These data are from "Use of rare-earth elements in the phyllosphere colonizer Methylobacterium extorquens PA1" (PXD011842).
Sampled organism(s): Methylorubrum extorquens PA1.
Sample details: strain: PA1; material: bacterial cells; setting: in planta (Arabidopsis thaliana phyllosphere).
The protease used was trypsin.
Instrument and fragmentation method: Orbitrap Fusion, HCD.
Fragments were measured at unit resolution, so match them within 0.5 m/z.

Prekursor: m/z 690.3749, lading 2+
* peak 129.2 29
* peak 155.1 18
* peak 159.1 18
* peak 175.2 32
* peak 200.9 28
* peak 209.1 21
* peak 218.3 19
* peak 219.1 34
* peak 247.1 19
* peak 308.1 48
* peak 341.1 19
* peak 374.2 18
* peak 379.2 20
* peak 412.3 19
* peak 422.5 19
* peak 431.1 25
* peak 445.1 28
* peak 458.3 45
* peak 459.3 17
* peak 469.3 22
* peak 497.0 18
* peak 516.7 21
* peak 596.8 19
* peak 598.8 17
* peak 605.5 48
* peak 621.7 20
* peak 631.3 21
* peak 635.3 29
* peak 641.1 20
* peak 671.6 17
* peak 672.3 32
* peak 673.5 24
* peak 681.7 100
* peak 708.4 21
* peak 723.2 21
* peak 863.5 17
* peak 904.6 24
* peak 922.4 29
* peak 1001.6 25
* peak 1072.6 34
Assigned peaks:
218.3 → y_2 +AK
1001.6 → y_8
1072.6 → y_9 +A
605.5 → y_10 2+ +H
641.1 → y_11 2+ +A
308.1 → b_3 +VAH
379.2 → b_4 +A
863.5 → b_8
129.2 → y_1-H2O
681.7 → precursor-H2O 2+
159.1 → Imm-W
Rank 1: VAHAQVEQWLAK [99%]
Calculated mass: 1378.7357 Da
Taxon: Methylorubrum extorquens
Measured neutral mass: 1378.735 Da